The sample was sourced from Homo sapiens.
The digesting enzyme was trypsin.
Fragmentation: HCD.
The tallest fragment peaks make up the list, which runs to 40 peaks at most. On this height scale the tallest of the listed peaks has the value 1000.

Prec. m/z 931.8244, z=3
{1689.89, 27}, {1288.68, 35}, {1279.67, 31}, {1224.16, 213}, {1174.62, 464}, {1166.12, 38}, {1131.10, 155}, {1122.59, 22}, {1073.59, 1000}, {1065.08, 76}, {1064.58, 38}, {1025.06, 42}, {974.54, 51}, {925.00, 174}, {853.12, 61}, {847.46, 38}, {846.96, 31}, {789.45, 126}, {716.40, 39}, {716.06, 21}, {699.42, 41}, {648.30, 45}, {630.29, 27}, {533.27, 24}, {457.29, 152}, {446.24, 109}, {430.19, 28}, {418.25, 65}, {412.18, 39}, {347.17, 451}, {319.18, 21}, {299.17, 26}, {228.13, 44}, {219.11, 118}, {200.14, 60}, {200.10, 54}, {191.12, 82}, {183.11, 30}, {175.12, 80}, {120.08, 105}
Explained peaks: 175.12 is y1, 457.29 is y4, 699.42 is y6, 789.45 is y13 2+, 846.96 is y14 2+, 925.00 is y16 2+, 974.54 is y17 2+, 1025.06 is y18 2+, 1073.59 is y19 2+, 1131.10 is y20 2+, 1174.62 is y21 2+, 1224.16 is y22 2+, 219.11 is b2, 347.17 is b3, 446.24 is b4, 533.27 is b5, 648.30 is b6, 1064.58 is y19-H2O 2+, 1065.08 is y19-NH3 2+, 1122.59 is y20-NH3 2+, 1279.67 is y23-NH3 2+, 630.29 is b6-H2O, 191.12 is a2, 319.18 is a3, 418.25 is a4, 200.10 is AQ internal, 200.14 is QV-CO internal, 228.13 is QV internal, 299.17 is AQV internal, 430.19 is QVSD internal, 120.08 is Imm-F, 847.46 is y14 2+ 13C
Peptide matches: {"FAQVSDPTVGVDFFSRLVEIEPGKR": "99%"}
PTMs: none
Calculated mass: 2792.4497 Da
Precursor error: +0.6 ppm
Explained intensity: 93%
Bonds covered: 13 of 24
Source protein: Ras-related protein Rab-39B (RAB39B, Q96DA2)
Residues: 33-57
Stretches of unproven order: F1-A2, G10-V11, F13-E19, I20-E21, P22-K24